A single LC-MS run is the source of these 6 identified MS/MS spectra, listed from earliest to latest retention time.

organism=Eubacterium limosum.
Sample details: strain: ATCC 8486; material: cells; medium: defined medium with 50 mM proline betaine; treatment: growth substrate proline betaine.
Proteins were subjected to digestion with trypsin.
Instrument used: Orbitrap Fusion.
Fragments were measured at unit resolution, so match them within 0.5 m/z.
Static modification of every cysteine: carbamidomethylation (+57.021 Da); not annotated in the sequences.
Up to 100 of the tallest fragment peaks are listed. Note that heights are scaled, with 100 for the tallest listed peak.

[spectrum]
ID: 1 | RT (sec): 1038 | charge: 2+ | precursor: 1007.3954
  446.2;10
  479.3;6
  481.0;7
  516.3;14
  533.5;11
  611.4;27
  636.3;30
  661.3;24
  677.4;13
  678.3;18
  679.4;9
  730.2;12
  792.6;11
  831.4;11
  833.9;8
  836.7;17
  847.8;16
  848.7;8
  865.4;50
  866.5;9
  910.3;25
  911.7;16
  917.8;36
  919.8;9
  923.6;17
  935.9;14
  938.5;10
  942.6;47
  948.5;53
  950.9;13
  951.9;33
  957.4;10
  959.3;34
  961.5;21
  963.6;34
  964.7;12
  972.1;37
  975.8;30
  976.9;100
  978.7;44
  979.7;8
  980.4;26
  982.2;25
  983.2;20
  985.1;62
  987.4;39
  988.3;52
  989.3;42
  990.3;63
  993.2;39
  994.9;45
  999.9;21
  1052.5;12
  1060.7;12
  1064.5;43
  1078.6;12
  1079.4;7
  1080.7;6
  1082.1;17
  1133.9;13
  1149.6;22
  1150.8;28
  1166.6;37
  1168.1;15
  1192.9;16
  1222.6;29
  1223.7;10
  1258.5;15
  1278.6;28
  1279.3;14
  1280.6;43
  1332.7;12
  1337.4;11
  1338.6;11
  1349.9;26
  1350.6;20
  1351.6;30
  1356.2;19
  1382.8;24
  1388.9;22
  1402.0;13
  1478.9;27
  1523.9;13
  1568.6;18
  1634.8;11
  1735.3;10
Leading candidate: YADEGEAEADDGNSGSQGNK, probability 99%
Matched peaks: 865.4 is b8, 1166.6 is b11, 963.6 is y10, 1278.6 is y13, 1478.9 is y15, 1349.9 is y14, 1149.6 is y12, 1568.6 is b16, 516.3 is y5-NH3, 677.4 is y7, 1078.6 is y11, 964.7 is y10 13C, 1332.7 is y14-NH3, 1337.4 is b13, 1338.6 is b13 13C, 533.5 is y5, 446.2 is y4, 866.5 is b8 13C, 1079.4 is y11 13C, 479.3 is b4

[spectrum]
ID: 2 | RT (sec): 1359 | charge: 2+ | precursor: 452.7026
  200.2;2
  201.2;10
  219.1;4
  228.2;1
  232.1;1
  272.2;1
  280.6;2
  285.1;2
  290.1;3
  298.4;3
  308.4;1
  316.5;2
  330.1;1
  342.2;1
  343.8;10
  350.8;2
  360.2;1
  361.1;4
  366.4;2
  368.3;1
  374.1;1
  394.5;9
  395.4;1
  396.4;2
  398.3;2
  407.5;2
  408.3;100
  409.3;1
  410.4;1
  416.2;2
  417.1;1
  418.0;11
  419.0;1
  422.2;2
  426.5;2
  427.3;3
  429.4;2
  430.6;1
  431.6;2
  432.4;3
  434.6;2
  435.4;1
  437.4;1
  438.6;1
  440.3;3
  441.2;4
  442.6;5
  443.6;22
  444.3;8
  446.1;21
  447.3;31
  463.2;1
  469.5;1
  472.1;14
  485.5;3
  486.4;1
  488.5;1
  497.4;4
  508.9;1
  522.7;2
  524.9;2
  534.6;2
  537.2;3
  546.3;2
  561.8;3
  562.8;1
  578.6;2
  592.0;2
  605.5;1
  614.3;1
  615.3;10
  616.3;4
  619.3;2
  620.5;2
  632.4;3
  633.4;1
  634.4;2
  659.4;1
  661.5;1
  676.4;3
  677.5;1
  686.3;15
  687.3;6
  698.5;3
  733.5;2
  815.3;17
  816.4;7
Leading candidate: HFGICAEA, probability 99%
Matched peaks: 408.3 is b7++, 443.6 is precursor-H2O++, 815.3 is b7, 686.3 is b6, 615.3 is b5, 343.8 is b6++, 201.2 is y2-H2O, 816.4 is b7 13C, 687.3 is b6 13C, 219.1 is y2, 616.3 is b5 13C, 427.3 is a4, 290.1 is y3, 285.1 is b2

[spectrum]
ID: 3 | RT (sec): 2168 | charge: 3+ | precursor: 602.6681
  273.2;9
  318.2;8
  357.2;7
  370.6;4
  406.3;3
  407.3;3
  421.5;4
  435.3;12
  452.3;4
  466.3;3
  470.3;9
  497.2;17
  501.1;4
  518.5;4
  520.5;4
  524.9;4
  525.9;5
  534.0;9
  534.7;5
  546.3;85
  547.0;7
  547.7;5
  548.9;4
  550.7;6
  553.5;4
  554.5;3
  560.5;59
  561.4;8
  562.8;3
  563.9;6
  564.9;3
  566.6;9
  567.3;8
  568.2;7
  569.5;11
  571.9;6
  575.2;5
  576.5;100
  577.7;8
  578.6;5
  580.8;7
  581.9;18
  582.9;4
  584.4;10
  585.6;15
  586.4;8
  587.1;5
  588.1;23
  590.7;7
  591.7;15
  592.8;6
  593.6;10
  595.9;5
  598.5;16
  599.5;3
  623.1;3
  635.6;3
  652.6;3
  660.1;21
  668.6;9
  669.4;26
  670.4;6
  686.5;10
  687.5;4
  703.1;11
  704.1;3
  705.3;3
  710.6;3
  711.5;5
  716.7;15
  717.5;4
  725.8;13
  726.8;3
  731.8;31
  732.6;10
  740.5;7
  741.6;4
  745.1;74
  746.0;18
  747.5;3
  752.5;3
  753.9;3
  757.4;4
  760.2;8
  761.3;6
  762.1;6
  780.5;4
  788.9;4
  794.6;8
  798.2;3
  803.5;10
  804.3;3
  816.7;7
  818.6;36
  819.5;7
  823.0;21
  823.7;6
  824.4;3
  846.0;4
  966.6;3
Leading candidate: SIGVIGGGPGGLTAAYFLR, probability 99%
Matched peaks: 560.5 is b14-H2O++, 669.4 is y5, 660.1 is y14-H2O++, 598.5 is y4, 725.8 is y15++, 435.3 is y3, 569.5 is b14++, 584.4 is b7, 803.5 is y17++, 686.5 is b16++, 534.0 is b13++, 470.3 is b5, 794.6 is y17-H2O++, 357.2 is b4, 740.5 is y6, 670.4 is y5 13C, 741.6 is y6 13C, 599.5 is y4 13C

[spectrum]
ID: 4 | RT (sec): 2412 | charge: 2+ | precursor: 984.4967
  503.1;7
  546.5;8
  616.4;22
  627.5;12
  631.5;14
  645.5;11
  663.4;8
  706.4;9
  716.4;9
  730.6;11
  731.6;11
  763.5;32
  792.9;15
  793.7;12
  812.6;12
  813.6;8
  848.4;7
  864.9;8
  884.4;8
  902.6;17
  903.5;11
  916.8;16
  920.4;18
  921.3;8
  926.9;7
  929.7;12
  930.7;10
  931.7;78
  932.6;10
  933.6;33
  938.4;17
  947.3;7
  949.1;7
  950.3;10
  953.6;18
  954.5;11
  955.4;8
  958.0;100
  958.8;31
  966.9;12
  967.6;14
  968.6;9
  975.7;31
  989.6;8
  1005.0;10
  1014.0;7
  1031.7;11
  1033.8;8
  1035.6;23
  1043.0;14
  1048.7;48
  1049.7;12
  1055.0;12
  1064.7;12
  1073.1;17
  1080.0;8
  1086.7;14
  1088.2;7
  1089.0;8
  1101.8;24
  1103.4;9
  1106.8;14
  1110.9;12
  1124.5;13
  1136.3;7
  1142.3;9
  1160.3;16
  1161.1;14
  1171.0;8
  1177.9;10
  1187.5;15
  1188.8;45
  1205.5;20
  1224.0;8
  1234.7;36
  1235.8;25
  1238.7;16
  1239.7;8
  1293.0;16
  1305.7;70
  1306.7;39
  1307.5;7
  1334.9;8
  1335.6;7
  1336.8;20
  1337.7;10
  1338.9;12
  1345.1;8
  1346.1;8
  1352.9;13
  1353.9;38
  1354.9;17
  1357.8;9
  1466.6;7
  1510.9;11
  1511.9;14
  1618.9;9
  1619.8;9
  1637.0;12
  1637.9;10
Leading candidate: VDFTTVAWDGIFNGLNAK, probability 90%
Matched peaks: 1305.7 is y12, 1048.7 is y10, 1306.7 is y12 13C, 1234.7 is y11, 933.6 is y9, 763.5 is y7, 975.7 is precursor-H2O++, 1235.8 is y11 13C, 1035.6 is b9, 616.4 is y6, 920.4 is b8, 902.6 is b8-H2O, 1049.7 is y10 13C, 1637.0 is b15, 645.5 is b6-H2O, 903.5 is b8-H2O 13C, 1637.9 is b15 13C, 706.4 is a7, 1619.8 is b15-H2O 13C, 716.4 is b7-H2O, 1618.9 is b15-H2O, 663.4 is b6, 921.3 is b8 13C, 546.5 is b5-H2O, 1466.6 is b13

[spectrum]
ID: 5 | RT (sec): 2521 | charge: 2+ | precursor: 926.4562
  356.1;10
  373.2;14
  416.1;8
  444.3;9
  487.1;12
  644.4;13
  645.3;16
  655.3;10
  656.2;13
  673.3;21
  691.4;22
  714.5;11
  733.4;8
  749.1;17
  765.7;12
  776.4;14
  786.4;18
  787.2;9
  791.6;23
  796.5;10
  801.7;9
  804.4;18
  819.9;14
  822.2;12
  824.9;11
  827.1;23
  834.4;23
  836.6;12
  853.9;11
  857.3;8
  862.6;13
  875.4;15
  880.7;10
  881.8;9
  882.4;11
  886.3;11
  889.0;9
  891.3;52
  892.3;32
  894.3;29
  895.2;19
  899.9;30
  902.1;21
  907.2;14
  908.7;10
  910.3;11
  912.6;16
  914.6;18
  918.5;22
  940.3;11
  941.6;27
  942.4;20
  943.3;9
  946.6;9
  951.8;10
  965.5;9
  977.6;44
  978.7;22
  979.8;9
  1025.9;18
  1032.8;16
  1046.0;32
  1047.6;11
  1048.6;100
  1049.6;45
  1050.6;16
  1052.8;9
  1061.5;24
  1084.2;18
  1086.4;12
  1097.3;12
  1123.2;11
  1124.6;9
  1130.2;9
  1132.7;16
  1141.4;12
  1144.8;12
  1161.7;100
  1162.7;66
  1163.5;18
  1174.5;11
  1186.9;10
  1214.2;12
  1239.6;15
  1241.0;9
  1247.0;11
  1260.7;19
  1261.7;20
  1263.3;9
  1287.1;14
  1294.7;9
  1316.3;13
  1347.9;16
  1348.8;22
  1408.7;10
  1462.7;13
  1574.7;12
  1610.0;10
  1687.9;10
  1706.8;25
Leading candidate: EEDMSVIADAFEAALIK, probability 99%
Matched peaks: 1048.6 is y10, 1161.7 is y11, 1162.7 is y11 13C, 1049.6 is y10 13C, 977.6 is y9, 1061.5 is b10, 791.6 is y7, 978.7 is y9 13C, 691.4 is b6, 673.3 is b6-H2O, 1260.7 is y12, 804.4 is b7, 786.4 is b7-H2O, 1347.9 is y13, 875.4 is b8, 776.4 is a7, 644.4 is y6, 862.6 is y8, 1574.7 is b15-H2O, 356.1 is b3-H2O, 1408.7 is b13, 1687.9 is b16-H2O, 444.3 is y4, 787.2 is b7-H2O 13C

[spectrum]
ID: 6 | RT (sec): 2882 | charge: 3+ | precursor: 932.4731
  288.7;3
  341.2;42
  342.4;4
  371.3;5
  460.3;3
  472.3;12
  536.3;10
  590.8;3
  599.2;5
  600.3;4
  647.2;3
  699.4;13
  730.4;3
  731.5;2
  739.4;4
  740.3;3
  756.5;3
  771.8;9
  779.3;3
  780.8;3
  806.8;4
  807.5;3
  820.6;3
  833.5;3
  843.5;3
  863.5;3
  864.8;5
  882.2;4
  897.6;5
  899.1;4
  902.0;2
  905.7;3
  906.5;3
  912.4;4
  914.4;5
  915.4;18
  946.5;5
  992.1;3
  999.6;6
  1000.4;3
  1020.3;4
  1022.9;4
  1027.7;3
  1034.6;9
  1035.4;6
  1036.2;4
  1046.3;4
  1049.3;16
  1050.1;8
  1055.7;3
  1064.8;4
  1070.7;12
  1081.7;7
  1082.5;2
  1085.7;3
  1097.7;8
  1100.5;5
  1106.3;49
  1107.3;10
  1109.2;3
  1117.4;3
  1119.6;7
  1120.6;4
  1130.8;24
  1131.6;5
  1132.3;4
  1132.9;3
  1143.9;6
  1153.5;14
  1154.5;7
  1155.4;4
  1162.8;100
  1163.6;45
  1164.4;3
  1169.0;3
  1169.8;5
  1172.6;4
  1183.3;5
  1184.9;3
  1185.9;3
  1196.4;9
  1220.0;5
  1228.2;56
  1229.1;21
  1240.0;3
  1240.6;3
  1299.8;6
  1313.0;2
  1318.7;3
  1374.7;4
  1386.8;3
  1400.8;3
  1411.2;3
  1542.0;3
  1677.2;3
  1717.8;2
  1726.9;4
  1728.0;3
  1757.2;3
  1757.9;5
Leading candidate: VAFSMYPTAISELMAIADADLLMPPK, probability 99%
Matched peaks: 1162.8 is b22++, 1228.2 is b23++, 1106.3 is b21++, 341.2 is y3, 1130.8 is y21++, 1049.3 is y20++, 1153.5 is b22-H2O++, 699.4 is b6, 472.3 is y4, 1070.7 is y10, 536.3 is b5, 771.8 is b14++, 1196.4 is y22++, 1081.7 is b10, 999.6 is y9, 899.1 is b17++, 863.5 is b16++, 1000.4 is y9 13C, 1082.5 is b10 13C